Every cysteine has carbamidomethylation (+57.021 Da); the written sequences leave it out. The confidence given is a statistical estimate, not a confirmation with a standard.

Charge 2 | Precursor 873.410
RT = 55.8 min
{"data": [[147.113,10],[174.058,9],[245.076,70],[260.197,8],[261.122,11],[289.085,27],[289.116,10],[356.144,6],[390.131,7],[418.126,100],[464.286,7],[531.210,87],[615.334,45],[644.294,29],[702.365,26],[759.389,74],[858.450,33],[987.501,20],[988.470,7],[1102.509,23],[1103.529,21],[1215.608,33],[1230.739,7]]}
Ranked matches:
#1 [+42.0106]-MDEILDEVGSPEELK - 99%
Molecular formula: C74H120N16O30S | Matched intensity: 87% | Bond coverage: 12 of 14 | From protein: Mitochondrial fission 1 protein (NEZAVI_LOCUS817, A0A9P0E1W2) | Protein's organism: Nezara viridula | Observed mass: 1744.805 Da | Order taken from the database: P11-E13
Marked peaks:
147.113	y(1)
260.197	y(2)
615.334	y(5)
702.365	y(6)
759.389	y(7)
858.450	y(8)
987.501	y(9)
1215.608	y(11)
174.058	b(1)
289.085	b(2)
418.126	b(3)
531.210	b(4)
644.294	b(5)
390.131	a(3)
245.076	int. DE
356.144	int. PEE

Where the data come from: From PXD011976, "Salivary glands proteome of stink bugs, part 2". The sample comes from Nezara viridula. Experimental condition: material: salivary glands; sex and stage: mature female; extract: soluble protein extract, trypsin digest. The digestion used trypsin. Acquisition instrument: Q Exactive Plus.